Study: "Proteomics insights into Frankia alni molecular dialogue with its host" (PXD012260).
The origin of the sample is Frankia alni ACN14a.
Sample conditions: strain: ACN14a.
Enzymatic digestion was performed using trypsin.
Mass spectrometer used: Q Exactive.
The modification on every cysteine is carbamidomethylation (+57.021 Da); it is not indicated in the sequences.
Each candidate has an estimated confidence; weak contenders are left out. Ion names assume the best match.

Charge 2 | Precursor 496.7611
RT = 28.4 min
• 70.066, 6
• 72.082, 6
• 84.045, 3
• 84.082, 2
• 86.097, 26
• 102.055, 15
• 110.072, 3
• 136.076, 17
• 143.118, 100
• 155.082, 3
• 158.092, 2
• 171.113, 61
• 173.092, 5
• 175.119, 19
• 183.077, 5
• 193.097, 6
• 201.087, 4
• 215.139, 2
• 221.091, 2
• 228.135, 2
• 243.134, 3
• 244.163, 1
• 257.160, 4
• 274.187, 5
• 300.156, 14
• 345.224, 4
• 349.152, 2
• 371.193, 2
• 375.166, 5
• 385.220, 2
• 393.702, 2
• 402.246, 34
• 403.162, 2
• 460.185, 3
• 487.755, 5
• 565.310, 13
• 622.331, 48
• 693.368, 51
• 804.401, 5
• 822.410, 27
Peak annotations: 175.119 [y(1)+ +R], 274.187 [y(2)+ +V], 345.224 [y(3)+ +A], 402.246 [y(4)+ +G], 565.310 [y(5)+ +Y], 622.331 [y(6)+ +G], 693.368 [y(7)+ +A], 822.410 [y(8)+ +E], 171.113 [b(2)+ +GL], 300.156 [b(3)+ +E], 371.193 [b(4)+ +A], 158.092 [y(1)-NH3+], 257.160 [y(2)-NH3+], 385.220 [y(4)-NH3+], 804.401 [y(8)-H2O+], 143.118 [a(2)+], 487.755 [precursor-H2O++], 173.092 [int EA-CO], 183.077 [int EA-H2O], 193.097 [int GY-CO], 201.087 [int EA], 215.139 [int LE-CO], 221.091 [int GY], 228.135 [int GAV], 243.134 [int LE], 349.152 [int AGYG], 72.082 [V immonium], 84.045 [E-H2O immonium], 86.097 [L/I immonium], 102.055 [E immonium], 136.076 [Y immonium]
Peptide candidates:
1) GLEAGYGAVR	secure, 99%
Elemental formula: C43H69N13O14 | Calculated monoisotopic mass: 991.5087 Da | Error: -1.1 ppm | Share of listed intensity explained: 95% | Bonds covered: 8 of 9 | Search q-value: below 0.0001 | Source protein: ABC transport protein, ATP-binding component (FRAAL3531, Q0RJY6) | Position in protein: 24-33 | Residues the ladder does not order: G1-L2